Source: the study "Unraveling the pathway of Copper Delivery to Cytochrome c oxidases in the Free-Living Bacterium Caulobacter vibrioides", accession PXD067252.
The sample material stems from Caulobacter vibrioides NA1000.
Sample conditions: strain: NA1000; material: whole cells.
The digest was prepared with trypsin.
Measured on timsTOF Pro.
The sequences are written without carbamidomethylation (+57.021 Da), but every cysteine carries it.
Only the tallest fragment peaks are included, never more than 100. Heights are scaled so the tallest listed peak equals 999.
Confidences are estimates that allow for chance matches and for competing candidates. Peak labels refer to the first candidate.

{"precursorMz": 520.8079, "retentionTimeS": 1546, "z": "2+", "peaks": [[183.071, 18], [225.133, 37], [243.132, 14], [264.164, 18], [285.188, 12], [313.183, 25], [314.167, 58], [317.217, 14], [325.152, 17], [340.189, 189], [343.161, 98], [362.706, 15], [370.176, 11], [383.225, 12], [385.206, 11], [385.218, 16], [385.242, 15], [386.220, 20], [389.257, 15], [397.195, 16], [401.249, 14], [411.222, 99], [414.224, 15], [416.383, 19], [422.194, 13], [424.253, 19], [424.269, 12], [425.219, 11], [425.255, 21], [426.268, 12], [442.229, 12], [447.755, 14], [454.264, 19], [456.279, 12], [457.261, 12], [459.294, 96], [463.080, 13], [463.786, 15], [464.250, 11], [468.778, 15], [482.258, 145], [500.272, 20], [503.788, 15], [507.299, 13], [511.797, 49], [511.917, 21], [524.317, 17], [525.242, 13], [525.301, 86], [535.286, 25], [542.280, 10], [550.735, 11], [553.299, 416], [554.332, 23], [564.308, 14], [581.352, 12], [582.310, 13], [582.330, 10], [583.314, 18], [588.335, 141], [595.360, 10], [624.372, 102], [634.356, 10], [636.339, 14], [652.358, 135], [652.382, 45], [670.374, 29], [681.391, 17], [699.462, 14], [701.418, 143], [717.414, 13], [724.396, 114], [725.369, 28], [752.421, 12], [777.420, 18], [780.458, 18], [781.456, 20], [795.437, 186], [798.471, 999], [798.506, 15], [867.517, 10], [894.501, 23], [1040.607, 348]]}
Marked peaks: y3 +AVK = 317.22; y5 +AA = 459.29; y6 +E = 588.34; y7 +L = 701.42; y8 +P = 798.47; y9^2 +K = 463.79; b6 = 582.33; b8 +AA = 724.40; b8^2 = 362.71; b9 +A = 795.44; b10 +V = 894.50; b10^2 = 447.76; y8-H2O = 780.46; y8-NH3 = 781.46; b3-H2O = 225.13; b6-H2O = 564.31; b7-NH3 = 636.34; b9-H2O = 777.42; a6 = 554.33; parent-H2O^2 = 511.80; parent = 1040.61; internal-LE = 243.13; internal-PLE = 340.19; internal-EAAA = 343.16; internal-LEAA = 385.21; internal-PLEA = 411.22; internal-PLEAA = 482.26; internal-PLEAAA = 553.30
Proposed peptides:
#1 GGKPLEAAAVK [99%]
Chemical formula: C46H81N13O14
Calculated monoisotopic mass: 1039.6026 Da
Error: -1.3 ppm
Explained intensity: 73%
Protein match: Phosphoglucosamine mutase (glmM, B8GXK7)
Measured neutral mass: 1039.601 Da
Termini: one end was not made by the enzyme